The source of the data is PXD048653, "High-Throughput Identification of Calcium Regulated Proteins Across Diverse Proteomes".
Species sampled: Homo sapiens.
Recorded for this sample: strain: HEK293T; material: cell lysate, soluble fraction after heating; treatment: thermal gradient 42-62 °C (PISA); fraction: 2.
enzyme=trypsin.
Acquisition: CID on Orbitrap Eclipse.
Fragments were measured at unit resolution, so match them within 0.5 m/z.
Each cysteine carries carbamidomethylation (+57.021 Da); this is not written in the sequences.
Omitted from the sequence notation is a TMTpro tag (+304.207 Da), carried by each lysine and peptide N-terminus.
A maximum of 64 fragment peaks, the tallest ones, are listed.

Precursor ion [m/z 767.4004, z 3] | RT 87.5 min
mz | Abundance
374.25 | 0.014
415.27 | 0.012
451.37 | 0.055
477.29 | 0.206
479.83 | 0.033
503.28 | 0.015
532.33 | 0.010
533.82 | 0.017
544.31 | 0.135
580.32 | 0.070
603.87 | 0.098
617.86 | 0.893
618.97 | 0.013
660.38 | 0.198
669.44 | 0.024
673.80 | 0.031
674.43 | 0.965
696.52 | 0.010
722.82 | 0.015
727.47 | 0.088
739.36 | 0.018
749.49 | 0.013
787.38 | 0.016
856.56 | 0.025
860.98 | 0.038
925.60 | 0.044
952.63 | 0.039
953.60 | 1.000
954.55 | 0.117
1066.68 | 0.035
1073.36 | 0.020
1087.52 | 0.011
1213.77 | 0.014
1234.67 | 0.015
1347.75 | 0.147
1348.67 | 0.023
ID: QVHCEEFIPEFEK
ID confidence: very high, 99%
Monoisotopic mass: 2299.1804 Da
Share of listed intensity explained: 87%
Bonds covered: 9 of 12
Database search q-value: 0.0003
Ions assigned: 451.37 [y1], 477.29 [y5++], 479.83 [b5++], 544.31 [b6++], 580.32 [y2], 617.86 [b7++], 669.44 [b3], 674.43 [b8++], 727.47 [y3], 856.56 [y4], 860.98 [b11++], 953.60 [y5], 954.55 [y5 isotope], 1066.68 [y6], 1213.77 [y7], 1234.67 [b7], 1347.75 [b8], 1348.67 [b8 isotope]